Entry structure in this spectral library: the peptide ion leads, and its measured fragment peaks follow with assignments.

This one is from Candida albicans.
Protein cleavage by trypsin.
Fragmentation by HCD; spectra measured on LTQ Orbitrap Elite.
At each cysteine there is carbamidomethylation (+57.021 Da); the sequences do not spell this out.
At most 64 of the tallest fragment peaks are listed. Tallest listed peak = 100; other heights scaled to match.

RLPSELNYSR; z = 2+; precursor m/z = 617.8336
112.088 ... 34 = immonium R-NH3,
115.088 ... 8,
116.072 ... 6,
122.072 ... 9,
129.114 ... 4 = a1,
136.077 ... 44 = immonium Y,
140.082 ... 12,
154.393 ... 4,
157.109 ... 38 = y1-H2O,
158.094 ... 19 = y1-NH3,
175.120 ... 60 = y1,
183.150 ... 15 = internal LP-CO,
187.109 ... 4,
211.146 ... 5 = internal LP,
216.099 ... 5,
225.172 ... 64,
228.135 ... 4 = internal LN,
242.199 ... 20 = a2,
245.125 ... 18 = y2-NH3,
246.131 ... 5,
246.157 ... 9,
250.121 ... 5,
253.167 ... 18 = b2-NH3,
262.150 ... 10 = y2,
270.195 ... 25 = b2,
314.136 ... 5 = internal PSE,
358.163 ... 6,
408.190 ... 7 = y3-NH3,
483.241 ... 11 = y8^2,
493.184 ... 4,
522.236 ... 6 = y4-NH3,
539.261 ... 6 = y4,
555.333 ... 7,
566.296 ... 4 = b5-NH3,
579.797 ... 4,
583.323 ... 30 = b5,
600.322 ... 9,
600.812 ... 5,
602.831 ... 6,
603.328 ... 6,
608.829 ... 32 = precursor-H2O^2,
609.322 ... 100 = precursor-NH3^2,
619.832 ... 7,
652.346 ... 16 = y5,
696.410 ... 18 = b6,
713.437 ... 5,
745.400 ... 6,
781.386 ... 7 = y6,
782.449 ... 4,
793.426 ... 5 = b7-NH3,
810.451 ... 38 = b7,
868.422 ... 12 = y7,
945.523 ... 13 = a8,
948.455 ... 7 = y8-NH3,
965.474 ... 83 = y8,
973.521 ... 11 = b8,
974.513 ... 7,
1032.540 ... 8,
1043.520 ... 5 = b9-NH3,
1060.550 ... 12 = b9,
1061.542 ... 12 = y9-NH3,
1078.557 ... 35 = y9,
1088.534 ... 10,
1175.608 ... 17
Assignment confidence: confident

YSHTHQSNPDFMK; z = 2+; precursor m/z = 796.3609
101.072 ... 17 = immonium Q,
104.054 ... 21 = immonium M,
110.072 ... 100 = immonium H,
120.082 ... 44 = immonium F,
129.103 ... 54 = y1-H2O,
130.087 ... 40 = y1-NH3,
136.076 ... 18 = immonium Y,
147.114 ... 72 = y1,
175.120 ... 27,
213.088 ... 36 = internal PD,
225.100 ... 12 = internal SH,
239.115 ... 36 = internal HT,
251.123 ... 9,
278.155 ... 57 = y2,
303.131 ... 14,
352.141 ... 14,
360.158 ... 25 = internal PDF,
370.153 ... 27 = b3-H2O,
388.164 ... 35 = b3,
425.225 ... 47 = y3,
469.203 ... 12 = b8-H2O^2,
471.199 ... 12 = b4-H2O,
478.208 ... 23 = b8^2,
489.213 ... 23 = b4,
540.248 ... 10 = y4,
568.248 ... 10,
575.241 ... 15 = b10-H2O^2,
575.740 ... 21 = b10-NH3^2,
584.251 ... 45 = b10^2,
584.751 ... 47 = b10^2 13C,
598.274 ... 13 = a5,
608.261 ... 13 = b5-H2O,
626.273 ... 15 = b5,
637.305 ... 49 = y5,
644.292 ... 10,
648.776 ... 9 = b11-H2O^2,
657.785 ... 15 = b11^2,
662.305 ... 16 = y11-H2O^2,
667.332 ... 33,
671.305 ... 26 = y11^2,
679.283 ... 11,
715.822 ... 9,
746.777 ... 9,
751.344 ... 11 = y6,
754.335 ... 23 = b6,
757.392 ... 10,
777.878 ... 17,
778.367 ... 28,
778.851 ... 14,
779.346 ... 16,
780.336 ... 14,
786.880 ... 10,
787.352 ... 33 = precursor-H2O^2,
838.377 ... 29 = y7,
841.365 ... 12 = b7,
937.399 ... 12 = b8-H2O,
949.409 ... 16 = y8-NH3,
955.407 ... 41 = b8,
966.449 ... 14 = y8,
967.440 ... 9,
1103.497 ... 42 = y9,
1167.493 ... 25 = b10,
1204.540 ... 25 = y10,
1314.546 ... 14 = b11
Assignment confidence: fairly confident

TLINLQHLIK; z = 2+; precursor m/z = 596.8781
101.072 ... 13 = immonium Q,
102.056 ... 8,
110.072 ... 19 = immonium H,
120.082 ... 42,
127.087 ... 7,
129.103 ... 25 = y1-H2O,
130.087 ... 17 = y1-NH3,
133.044 ... 9,
136.076 ... 37,
143.119 ... 8,
144.082 ... 45,
147.114 ... 30 = y1,
158.093 ... 11,
169.134 ... 19,
171.093 ... 41,
173.130 ... 12,
175.120 ... 24,
183.114 ... 28,
183.150 ... 8,
185.093 ... 8,
187.145 ... 100 = a2,
197.130 ... 12 = b2-H2O,
199.108 ... 11,
199.182 ... 15,
201.125 ... 16,
211.145 ... 9,
213.088 ... 10,
215.140 ... 45 = b2,
227.104 ... 21,
228.136 ... 8,
251.151 ... 7,
254.151 ... 19,
260.199 ... 12 = y2,
270.161 ... 23,
272.162 ... 17,
274.189 ... 7,
277.120 ... 9,
284.126 ... 9,
322.189 ... 21,
326.173 ... 9,
381.179 ... 13,
391.237 ... 12,
450.740 ... 24,
510.343 ... 9 = y4,
537.318 ... 18,
541.816 ... 9,
575.306 ... 8,
588.329 ... 8,
606.340 ... 13,
674.375 ... 17,
682.301 ... 18,
695.339 ... 24,
719.426 ... 11,
773.419 ... 9,
803.420 ... 12,
808.426 ... 25,
865.532 ... 20 = y7,
886.504 ... 19,
900.473 ... 37,
921.528 ... 11,
978.615 ... 16 = y8,
985.574 ... 9,
992.547 ... 9,
1079.575 ... 13
Assignment confidence: confident

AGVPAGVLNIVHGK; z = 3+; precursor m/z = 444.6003
101.072 ... 19 = a2,
110.072 ... 41 = immonium H,
120.082 ... 91,
129.067 ... 26 = b2,
129.103 ... 76 = y1-H2O,
130.087 ... 47 = y1-NH3,
133.062 ... 100,
136.076 ... 27,
141.103 ... 50,
147.114 ... 84 = y1,
149.046 ... 11,
159.092 ... 18,
159.113 ... 11,
167.057 ... 18,
169.098 ... 39,
173.129 ... 27,
175.120 ... 24,
183.114 ... 14,
187.109 ... 41 = y2-NH3,
195.089 ... 11,
197.130 ... 19,
199.181 ... 13,
200.140 ... 13 = a3,
201.125 ... 12,
204.135 ... 21 = y2,
209.057 ... 13,
215.140 ... 11,
223.109 ... 24,
225.125 ... 11,
226.085 ... 14,
226.120 ... 41 = internal PAG,
227.067 ... 28,
228.135 ... 29 = b3,
233.166 ... 13,
237.136 ... 13,
242.151 ... 54,
244.094 ... 69,
251.104 ... 13,
294.182 ... 63,
297.193 ... 34 = a4,
325.189 ... 31 = b4,
341.018 ... 11,
341.193 ... 57 = y3,
353.184 ... 16,
355.236 ... 27,
359.030 ... 87,
361.226 ... 12,
407.268 ... 35,
438.277 ... 11,
440.264 ... 26 = y4,
476.250 ... 30,
517.313 ... 11,
518.301 ... 32,
535.332 ... 23,
552.834 ... 14 = y11^2,
553.343 ... 20 = y5,
645.350 ... 12,
648.412 ... 62,
667.394 ... 21 = y6,
678.360 ... 19,
759.445 ... 15,
780.476 ... 23 = y7,
936.568 ... 20 = y9,
1007.604 ... 15 = y10
Assignment confidence: confident

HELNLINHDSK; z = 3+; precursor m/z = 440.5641
101.072 ... 6,
102.056 ... 11 = immonium E,
110.072 ... 89 = immonium H,
119.050 ... 8,
120.082 ... 13,
126.056 ... 5,
129.067 ... 15,
129.103 ... 53 = y1-H2O,
130.087 ... 29 = y1-NH3,
136.076 ... 100,
143.119 ... 5,
147.045 ... 6,
147.114 ... 35 = y1,
159.092 ... 9,
170.061 ... 11,
171.114 ... 8,
175.120 ... 12,
183.114 ... 9,
185.166 ... 15,
186.125 ... 7,
201.124 ... 34,
218.151 ... 17,
229.118 ... 8,
233.093 ... 8,
234.146 ... 15 = y2,
235.084 ... 9,
235.120 ... 6,
239.115 ... 9 = a2,
240.098 ... 8,
249.100 ... 6 = b2-H2O,
251.104 ... 18,
252.111 ... 16,
253.093 ... 13,
266.126 ... 7,
267.110 ... 23 = b2,
277.159 ... 13,
278.115 ... 6,
325.686 ... 15,
328.670 ... 8,
349.174 ... 5 = y3,
350.109 ... 5,
362.184 ... 8 = b3-H2O,
367.137 ... 10 = internal NHD,
380.199 ... 8 = b3,
443.241 ... 5,
456.259 ... 9,
486.232 ... 7 = y4,
494.239 ... 31 = b4,
519.274 ... 6,
537.306 ... 5,
552.286 ... 6,
553.313 ... 10,
579.332 ... 7 = a5,
583.247 ... 7 = y5-NH3,
600.277 ... 14 = y5,
606.297 ... 7,
607.323 ... 19 = b5,
644.339 ... 10,
650.369 ... 7,
651.349 ... 17,
695.339 ... 6,
713.341 ... 9,
770.353 ... 23,
780.390 ... 19
Assignment confidence: confident

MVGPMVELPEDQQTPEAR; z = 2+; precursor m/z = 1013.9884
110.073 ... 21,
120.082 ... 12,
127.087 ... 7,
129.103 ... 21,
132.082 ... 6,
136.077 ... 24,
147.113 ... 11,
155.082 ... 11,
159.092 ... 61,
171.114 ... 6,
175.120 ... 18 = y1,
187.088 ... 8,
203.123 ... 9 = a2,
216.097 ... 8,
216.114 ... 13,
229.101 ... 10,
244.111 ... 21,
246.157 ... 10 = y2,
254.151 ... 8 = internal VGP,
255.146 ... 16,
286.123 ... 10 = internal GPM,
328.170 ... 8 = internal PMV,
357.198 ... 14 = a4,
374.184 ... 30,
385.191 ... 10 = b4,
402.179 ... 24,
411.191 ... 10,
414.181 ... 9,
457.210 ... 11 = internal PMVE,
472.253 ... 20 = y4,
485.215 ... 20,
501.250 ... 9,
514.237 ... 9,
516.240 ... 11,
570.303 ... 10,
598.302 ... 14,
613.298 ... 9,
615.295 ... 7,
627.321 ... 7,
645.269 ... 7,
669.270 ... 8,
711.327 ... 19,
712.344 ... 20,
829.419 ... 14 = y7,
839.435 ... 7,
845.710 ... 14,
846.039 ... 10,
846.379 ... 7,
911.471 ... 7,
944.448 ... 7 = y8,
1016.523 ... 16,
1153.540 ... 8,
1170.546 ... 100 = y10,
1219.517 ... 11,
1259.044 ... 8,
1267.550 ... 12,
1268.068 ... 46,
1283.627 ... 20 = y11,
1284.640 ... 22 = y11 13C,
1412.670 ... 32 = y12,
1511.725 ... 10 = y13,
1513.758 ... 8,
1625.636 ... 8,
1824.759 ... 7
Assignment confidence: confident